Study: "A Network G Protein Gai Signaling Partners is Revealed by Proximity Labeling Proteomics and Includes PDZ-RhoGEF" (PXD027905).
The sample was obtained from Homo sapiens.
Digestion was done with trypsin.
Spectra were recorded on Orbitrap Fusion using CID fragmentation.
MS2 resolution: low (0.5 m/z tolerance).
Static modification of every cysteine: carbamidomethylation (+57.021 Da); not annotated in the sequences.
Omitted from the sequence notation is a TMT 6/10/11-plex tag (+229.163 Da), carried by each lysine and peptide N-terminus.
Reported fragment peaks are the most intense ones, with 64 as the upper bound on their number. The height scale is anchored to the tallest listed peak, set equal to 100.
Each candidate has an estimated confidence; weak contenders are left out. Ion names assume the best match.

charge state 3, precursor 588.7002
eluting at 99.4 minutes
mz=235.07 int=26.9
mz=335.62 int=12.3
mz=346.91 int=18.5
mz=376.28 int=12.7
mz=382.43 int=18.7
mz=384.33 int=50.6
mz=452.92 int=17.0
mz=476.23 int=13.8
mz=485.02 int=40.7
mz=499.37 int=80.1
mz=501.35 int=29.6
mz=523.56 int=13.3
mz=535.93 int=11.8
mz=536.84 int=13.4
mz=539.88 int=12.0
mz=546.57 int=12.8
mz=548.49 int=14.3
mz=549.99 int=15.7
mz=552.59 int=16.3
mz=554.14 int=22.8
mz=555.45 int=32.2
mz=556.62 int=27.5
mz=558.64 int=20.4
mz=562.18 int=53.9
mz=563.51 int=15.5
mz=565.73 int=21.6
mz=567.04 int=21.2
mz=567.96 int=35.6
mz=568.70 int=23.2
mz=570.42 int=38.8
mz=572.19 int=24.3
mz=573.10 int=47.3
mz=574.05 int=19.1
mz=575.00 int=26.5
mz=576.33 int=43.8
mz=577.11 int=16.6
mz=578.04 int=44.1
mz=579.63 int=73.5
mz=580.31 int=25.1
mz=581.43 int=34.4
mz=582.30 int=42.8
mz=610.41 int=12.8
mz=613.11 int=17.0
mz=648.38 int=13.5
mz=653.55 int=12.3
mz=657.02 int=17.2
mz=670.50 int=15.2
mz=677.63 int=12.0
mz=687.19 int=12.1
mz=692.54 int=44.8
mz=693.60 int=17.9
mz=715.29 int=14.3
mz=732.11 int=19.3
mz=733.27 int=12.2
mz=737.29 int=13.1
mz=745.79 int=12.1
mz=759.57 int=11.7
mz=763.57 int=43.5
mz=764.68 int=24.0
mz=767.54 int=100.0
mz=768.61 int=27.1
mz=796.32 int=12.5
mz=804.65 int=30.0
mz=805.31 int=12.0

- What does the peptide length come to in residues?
  Length: 14 residues.

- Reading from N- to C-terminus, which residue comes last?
  Arginine, i.e. R.

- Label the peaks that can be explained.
  346.91: b4(2+) | 382.43: b5(2+) | 384.33: y7(2+) | 452.92: y8(2+) | 499.37: b7(2+) | 501.35: y9(2+) | 536.84: y10(2+) | 555.45: b3 | 670.50: y6 | 692.54: b4 | 693.60: b4 isotope | 763.57: b5 | 764.68: b5 isotope | 767.54: y7 | 768.61: y7 isotope

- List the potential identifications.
  ILVHAPHPPLSVVR [secure, 99%]

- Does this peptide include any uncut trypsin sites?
  None were missed.

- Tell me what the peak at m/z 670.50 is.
  The m/z 670.50 peak is y6, meaning the last 6 residues (PLSVVR), charge 1+.